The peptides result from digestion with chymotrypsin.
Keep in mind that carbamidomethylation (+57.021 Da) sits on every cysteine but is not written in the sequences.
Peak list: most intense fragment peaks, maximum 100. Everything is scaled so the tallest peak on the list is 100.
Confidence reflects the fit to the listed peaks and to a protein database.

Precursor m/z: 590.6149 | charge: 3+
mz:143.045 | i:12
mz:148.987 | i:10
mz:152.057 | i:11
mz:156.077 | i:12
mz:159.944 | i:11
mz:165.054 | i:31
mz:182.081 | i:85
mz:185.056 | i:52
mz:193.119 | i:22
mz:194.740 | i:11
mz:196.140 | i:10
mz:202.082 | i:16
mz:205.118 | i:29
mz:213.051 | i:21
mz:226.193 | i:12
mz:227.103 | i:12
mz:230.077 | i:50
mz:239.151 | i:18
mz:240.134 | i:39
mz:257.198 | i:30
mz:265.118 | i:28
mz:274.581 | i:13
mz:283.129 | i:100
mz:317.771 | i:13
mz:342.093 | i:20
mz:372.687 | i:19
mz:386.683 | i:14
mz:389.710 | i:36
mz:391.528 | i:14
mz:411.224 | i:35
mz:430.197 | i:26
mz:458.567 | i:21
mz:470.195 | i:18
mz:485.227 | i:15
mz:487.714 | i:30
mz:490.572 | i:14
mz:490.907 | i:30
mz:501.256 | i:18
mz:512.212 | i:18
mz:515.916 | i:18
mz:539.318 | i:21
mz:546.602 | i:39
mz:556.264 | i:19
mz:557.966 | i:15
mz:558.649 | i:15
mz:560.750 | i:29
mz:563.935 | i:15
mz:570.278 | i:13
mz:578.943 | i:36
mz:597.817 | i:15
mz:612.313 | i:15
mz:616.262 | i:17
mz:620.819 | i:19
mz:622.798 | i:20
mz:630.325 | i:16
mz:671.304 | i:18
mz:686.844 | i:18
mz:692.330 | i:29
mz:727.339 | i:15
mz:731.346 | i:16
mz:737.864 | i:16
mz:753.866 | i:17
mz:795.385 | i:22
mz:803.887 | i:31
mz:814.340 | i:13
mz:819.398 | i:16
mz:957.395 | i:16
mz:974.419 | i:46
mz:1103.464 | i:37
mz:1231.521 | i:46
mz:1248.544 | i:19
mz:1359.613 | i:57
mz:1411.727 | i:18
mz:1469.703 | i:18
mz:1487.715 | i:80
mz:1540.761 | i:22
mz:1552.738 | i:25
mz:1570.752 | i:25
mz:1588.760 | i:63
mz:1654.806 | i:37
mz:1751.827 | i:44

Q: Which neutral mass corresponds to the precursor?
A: 1768.823 Da, where the mass equals 3 times (m/z − 1.00728).

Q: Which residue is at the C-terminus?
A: Y, tyrosine.

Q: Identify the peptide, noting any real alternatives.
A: DNEKRESDEQKKTY
Posterior probability: 0.99
Alternatives: n/a

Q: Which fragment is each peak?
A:
y1	182.081
a2	202.082
b2-NH3	213.051
b2	230.077
int KK	257.198
y2-H2O	265.118
y2	283.129
b3-NH3	342.093
b6++	386.683
y6-H2O++	389.710
y3	411.224
b7++	430.197
b8++	487.714
y4	539.318
b10++	616.262
b11-H2O++	671.304
y13-NH3++	819.398
b8-NH3	957.395
b8	974.419
b9	1103.464
b10	1231.521
b11	1359.613
y11	1411.727
b12-H2O	1469.703
b12	1487.715
y12	1540.761
b13-H2O	1570.752
b13	1588.760
y13	1654.806

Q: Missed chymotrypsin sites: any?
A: None present.